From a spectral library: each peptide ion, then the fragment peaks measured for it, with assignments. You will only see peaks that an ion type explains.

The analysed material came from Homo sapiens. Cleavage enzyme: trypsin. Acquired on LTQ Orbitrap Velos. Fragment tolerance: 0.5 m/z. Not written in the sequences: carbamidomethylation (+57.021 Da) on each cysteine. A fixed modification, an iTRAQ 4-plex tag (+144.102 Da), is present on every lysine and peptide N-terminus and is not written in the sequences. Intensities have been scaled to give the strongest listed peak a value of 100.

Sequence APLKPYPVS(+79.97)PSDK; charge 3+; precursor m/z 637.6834
216.2 20 <b1>
291.3 52 <y1>
477.2 6 <y7++>
480.0 14 <b6++>
572.4 5 <y4-H2O>
578.0 10 <b8++>
590.4 100 <y4>
591.4 28 <y4 M+1>
605.3 20 <p-H3PO4+++>
612.6 21 <b9-H3PO4++>
659.4 9 <y5-H3PO4>
698.6 21 <b4>
699.6 5 <b4 M+1>
739.3 8 <y5-H2O>
743.5 4 <y10++>
762.3 10 <b12-H3PO4++>
799.7 10 <y12-H3PO4++ or y11++>
848.8 12 <y12++>
953.5 14 <y7>
954.6 5 <y7 M+1>
958.7 13 <b6>
959.8 8 <b6 M+1>
1115.7 6 <y9-H3PO4>
1213.6 5 <y9>
Confidence in the match: 0.99